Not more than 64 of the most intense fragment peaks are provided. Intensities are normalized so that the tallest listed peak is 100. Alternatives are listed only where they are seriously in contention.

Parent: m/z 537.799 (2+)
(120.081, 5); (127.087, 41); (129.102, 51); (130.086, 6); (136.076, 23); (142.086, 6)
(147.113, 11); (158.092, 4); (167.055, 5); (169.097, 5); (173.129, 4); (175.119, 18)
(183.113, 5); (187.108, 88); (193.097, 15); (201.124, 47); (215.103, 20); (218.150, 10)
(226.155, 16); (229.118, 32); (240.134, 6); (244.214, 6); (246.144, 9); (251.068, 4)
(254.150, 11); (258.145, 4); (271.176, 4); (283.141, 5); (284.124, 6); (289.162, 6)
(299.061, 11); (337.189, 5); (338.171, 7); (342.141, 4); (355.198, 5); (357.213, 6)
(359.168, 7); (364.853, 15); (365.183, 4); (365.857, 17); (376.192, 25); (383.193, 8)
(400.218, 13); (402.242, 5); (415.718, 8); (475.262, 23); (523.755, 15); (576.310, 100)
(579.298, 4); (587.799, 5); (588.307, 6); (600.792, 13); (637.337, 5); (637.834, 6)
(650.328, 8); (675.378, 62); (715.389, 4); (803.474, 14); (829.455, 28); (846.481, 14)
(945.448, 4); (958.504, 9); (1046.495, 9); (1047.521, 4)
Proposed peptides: {"VEK(carb)VTVSNR": "very likely, 90%"}
PTMs: carbamylation on K3
Elemental formula: C44H79N15O16
Explained intensity: 52%
Cleavages seen: 7 of 8
Precursor neutral mass: 1073.583 Da
Marked peaks:
y1+ +R 175.12
y2+ +N 289.16
y3+ +S 376.19
y4+ +V 475.26
y5+ +T 576.31
y6+ +V 675.38
y7+ +K(carb) 846.48
b2+ +VE 229.12
b3+ +K(carb) 400.22
y1-NH3+ 158.09
y3-NH3+ 359.17
y7-NH3+ 829.46
y8-NH3+ 958.50
b3-NH3+ 383.19
a2+ 201.12
int. VS-H2O 169.10
int. VS 187.11
int. K(carb)V 271.18

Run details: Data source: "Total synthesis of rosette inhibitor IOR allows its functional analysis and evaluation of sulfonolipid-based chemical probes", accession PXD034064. The proteins underwent trypsin digestion.